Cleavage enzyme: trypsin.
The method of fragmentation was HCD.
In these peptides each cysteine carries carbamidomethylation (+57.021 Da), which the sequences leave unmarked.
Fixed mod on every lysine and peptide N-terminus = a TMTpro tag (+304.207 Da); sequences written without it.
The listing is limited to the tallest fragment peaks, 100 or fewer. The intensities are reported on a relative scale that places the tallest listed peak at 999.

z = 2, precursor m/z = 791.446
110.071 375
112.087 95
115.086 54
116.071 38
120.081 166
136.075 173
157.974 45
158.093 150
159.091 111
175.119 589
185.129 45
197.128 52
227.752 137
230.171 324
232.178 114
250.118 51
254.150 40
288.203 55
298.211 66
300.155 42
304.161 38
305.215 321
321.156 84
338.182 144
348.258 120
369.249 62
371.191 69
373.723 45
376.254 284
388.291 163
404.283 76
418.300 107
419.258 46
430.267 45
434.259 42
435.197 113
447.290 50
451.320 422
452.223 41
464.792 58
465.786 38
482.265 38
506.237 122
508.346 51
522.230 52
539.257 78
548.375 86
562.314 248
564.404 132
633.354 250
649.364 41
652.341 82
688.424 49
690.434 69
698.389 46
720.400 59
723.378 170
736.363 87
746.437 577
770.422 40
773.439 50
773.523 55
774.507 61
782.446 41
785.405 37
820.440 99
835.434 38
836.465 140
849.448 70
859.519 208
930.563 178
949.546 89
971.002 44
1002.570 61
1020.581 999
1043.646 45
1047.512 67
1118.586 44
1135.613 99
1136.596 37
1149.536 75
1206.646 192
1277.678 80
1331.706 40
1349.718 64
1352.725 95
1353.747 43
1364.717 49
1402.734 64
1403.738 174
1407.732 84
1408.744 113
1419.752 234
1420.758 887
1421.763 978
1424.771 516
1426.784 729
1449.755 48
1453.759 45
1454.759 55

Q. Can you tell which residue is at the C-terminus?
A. Arginine [R].

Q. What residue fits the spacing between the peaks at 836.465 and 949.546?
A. The gap amounts to 113.081; the matching residue is leucine or isoleucine (L/I) at residue mass 113.084.

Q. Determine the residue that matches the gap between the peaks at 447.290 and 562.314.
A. gap=115.024; residue=aspartate (D); residue mass=115.027

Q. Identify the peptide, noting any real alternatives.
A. AADALIAISNYR (prob. 0.99)

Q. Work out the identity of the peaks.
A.
mz,ion
1020.581,y9
175.119,y1
746.437,b5
305.215,whole tag
376.254,b1
633.354,b4
562.314,b3
859.519,b6
1206.646,y11
930.563,b7
136.075,imm. Y
723.378,y6
158.093,y1-NH3
338.182,y2
836.465,y7
348.258,a1
435.197,y3-NH3
1135.613,y10
112.087,imm. R-NH3
949.546,y8
321.156,y2-NH3
652.341,y5
539.257,y4
371.191,ADAL internal
298.211,ALI internal
369.249,ALIA internal
1002.570,y9-H2O
522.230,y4-NH3
447.290,b2
1043.646,b8
1118.586,y10-NH3
300.155,DAL internal
782.446,p-H2O++
452.223,y3

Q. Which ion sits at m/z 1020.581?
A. You are looking at y9 at m/z 1020.581, which corresponds to the last 9 residues (ALIAISNYR), charge 1+.

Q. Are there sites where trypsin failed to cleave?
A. Missed sites: 0.

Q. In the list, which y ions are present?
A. y1, y2, y3, y4, y5, y6, y7, y8, y9, y10 and y11.

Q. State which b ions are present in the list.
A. b1, b2, b3, b4, b5, b6, b7 and b8.